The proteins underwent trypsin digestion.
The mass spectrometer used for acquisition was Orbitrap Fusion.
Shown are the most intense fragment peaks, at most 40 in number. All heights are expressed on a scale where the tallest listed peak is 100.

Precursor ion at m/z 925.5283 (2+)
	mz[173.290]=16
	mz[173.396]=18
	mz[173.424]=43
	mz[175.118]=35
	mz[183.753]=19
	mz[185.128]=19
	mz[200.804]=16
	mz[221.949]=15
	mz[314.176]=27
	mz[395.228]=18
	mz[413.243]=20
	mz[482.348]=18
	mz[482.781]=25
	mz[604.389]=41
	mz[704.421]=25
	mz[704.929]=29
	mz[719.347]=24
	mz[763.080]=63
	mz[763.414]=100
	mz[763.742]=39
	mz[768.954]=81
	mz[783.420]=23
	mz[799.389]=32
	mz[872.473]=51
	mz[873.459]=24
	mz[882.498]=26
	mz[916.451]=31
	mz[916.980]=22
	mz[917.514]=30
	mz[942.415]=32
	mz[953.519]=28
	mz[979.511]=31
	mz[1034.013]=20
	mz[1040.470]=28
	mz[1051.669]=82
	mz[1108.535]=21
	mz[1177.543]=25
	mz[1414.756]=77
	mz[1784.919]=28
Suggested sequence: ALEEAERPIIIVGQGVR
How sure: highly likely, 90%
PTMs: none
Theoretical neutral mass: 1849.0421 Da
Matched intensity: 28%
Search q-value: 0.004
Protein's organism: [Clostridium] asparagiforme
Measured neutral mass: 1849.042 Da
Matched peaks: 175.118 [y1], 185.128 [b2], 314.176 [b3], 604.389 [y11^2+], 704.421 [y13^2+], 704.929 [y13^2+ M+1], 768.954 [y14^2+], 799.389 [b7], 1051.669 [y10]